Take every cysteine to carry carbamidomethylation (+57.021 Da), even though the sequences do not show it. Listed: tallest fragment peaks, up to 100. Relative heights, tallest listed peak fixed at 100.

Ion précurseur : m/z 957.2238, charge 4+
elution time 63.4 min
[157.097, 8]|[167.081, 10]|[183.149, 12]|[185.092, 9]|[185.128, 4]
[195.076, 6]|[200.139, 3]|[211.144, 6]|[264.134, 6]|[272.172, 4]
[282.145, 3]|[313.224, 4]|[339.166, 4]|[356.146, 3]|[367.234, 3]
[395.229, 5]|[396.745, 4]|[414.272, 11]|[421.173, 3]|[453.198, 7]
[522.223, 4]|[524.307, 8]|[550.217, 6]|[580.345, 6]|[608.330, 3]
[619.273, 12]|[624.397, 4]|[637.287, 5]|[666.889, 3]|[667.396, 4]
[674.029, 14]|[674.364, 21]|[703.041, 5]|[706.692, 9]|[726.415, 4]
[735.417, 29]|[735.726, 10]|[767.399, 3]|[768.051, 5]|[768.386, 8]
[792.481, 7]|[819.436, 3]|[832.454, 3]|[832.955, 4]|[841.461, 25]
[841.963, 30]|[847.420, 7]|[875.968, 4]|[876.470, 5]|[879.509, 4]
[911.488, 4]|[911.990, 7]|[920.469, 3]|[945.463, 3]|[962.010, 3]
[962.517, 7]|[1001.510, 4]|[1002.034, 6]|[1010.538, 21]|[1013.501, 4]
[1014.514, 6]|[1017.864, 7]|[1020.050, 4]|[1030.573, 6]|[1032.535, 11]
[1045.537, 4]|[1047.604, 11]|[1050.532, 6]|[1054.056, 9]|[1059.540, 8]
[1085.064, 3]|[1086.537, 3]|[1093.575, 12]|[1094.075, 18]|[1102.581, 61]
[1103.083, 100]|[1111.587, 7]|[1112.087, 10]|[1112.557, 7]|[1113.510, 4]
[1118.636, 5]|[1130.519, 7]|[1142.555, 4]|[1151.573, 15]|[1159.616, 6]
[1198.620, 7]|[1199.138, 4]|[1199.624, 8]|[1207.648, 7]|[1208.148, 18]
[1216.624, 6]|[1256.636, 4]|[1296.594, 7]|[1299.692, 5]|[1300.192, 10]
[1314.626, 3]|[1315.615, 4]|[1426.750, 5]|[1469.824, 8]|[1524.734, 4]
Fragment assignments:
- 841.963: y16++ isotope
- 735.417: y14++
- 841.461: y16++
- 1010.538: y20-H3PO4++
- 1047.604: y10
- 1032.535: b10-H2O
- 414.272: b4
- 706.692: y20+++
- 524.307: y10++
- 1059.540: y20++
- 1469.824: y14
- 962.517: y19-H3PO4++ isotope
- 453.198: internal PPEE
- 792.481: y7
- 911.990: y18-NH3++
- 580.345: b6-H2O
- 1050.532: b10
- 1030.573: y10-NH3
- 264.134: internal PSP-H2O
- 1216.624: b12-H2O
- 395.229: internal PSPL
- 637.287: internal PSPPEE
- 1426.750: b14-H2O
- 876.470: y17-NH3++
- 1118.636: y11
- 272.172: y2
- 396.745: y7++
- 911.488: y18-H2O++
- 185.128: b2
- 624.397: y5
- 1142.555: y22-H3PO4++
- 313.224: b3
- 832.955: y16-NH3++
- 667.396: y13++ isotope
- 875.968: y17-H2O++
- 726.415: y14-H2O++
- 879.509: y8
- 356.146: internal PEE
- 832.454: y16-H2O++
- 962.010: y19-H3PO4++
- 666.889: y13++
- 282.145: internal PSP
Shortlist:
1. IAKTPSPPEEPSPLPS(+79.97)PT(+79.97)ASPN(+0.98)HTLAPASPAPVRPR [90%]
Molecular formula: C163H263N45O57P2
Theoretical neutral mass: 3824.8540 Da
Error: +3.2 ppm
Matched intensity: 37%
Bond coverage: 14 of 35
Precursor neutral mass: 3824.866 Da
Stretches of unproven order: I1-A2, P5-E10, P11-S16, P17-S20, P21-N22, T24-L25, P27-A28, P30-A31, P32-R34, P35-R36

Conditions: Organism(s): Mus musculus. Conditions of this sample: strain: C57; material: sensorimotor cortex homogenate; treatment: monomeric alpha-synuclein (control); time: 3 months post-injection; extract: phosphopeptide enrichment (PolyMAC). Digestion enzyme: trypsin. MS2 spectra: HCD, acquired on Orbitrap Fusion Lumos.